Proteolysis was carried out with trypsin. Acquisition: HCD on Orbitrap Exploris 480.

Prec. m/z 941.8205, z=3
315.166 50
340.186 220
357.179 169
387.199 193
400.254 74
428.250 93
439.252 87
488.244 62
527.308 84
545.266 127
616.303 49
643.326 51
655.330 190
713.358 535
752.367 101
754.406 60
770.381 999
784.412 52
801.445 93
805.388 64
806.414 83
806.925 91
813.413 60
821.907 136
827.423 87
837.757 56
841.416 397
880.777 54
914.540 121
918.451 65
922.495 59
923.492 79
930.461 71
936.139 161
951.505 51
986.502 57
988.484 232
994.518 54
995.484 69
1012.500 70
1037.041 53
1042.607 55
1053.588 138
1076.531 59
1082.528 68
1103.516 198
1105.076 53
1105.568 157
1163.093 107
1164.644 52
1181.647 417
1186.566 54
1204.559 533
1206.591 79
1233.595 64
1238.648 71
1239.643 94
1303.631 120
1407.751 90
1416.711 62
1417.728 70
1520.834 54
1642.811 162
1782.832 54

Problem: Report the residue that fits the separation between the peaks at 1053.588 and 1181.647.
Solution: A difference of 128.059 is observed; it matches glutamine (Q), residue mass 128.059.

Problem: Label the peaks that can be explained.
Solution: y3+ = 387.199, y4+ = 488.244, y5+ = 545.266, y6+ = 616.303, y7+ = 713.358, y7++ = 357.179, y8+ = 770.381, y9+ = 841.416, y10+ = 988.484, y11+ = 1103.516, y12+ = 1204.559, y13+ = 1303.631, y14+ = 1416.711, y16+ = 1642.811, y16++ = 821.907, b4+ = 315.166, b5+ = 428.250, b9+ = 827.423, b11+ = 1053.588, b12+ = 1181.647, b14+ = 1407.751, b15+ = 1520.834, y8-H2O+ = 752.367, b10-H2O+ = 922.495, b10-NH3+ = 923.492, a5+ = 400.254, precursor-NH3+++ = 936.139, int PEL = 340.186, int PELV = 439.252, int PELVTD = 655.330

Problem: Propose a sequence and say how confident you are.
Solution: GISGIVDQGLLQPELVTDFAGPAGTPDR
P(correct): 0.99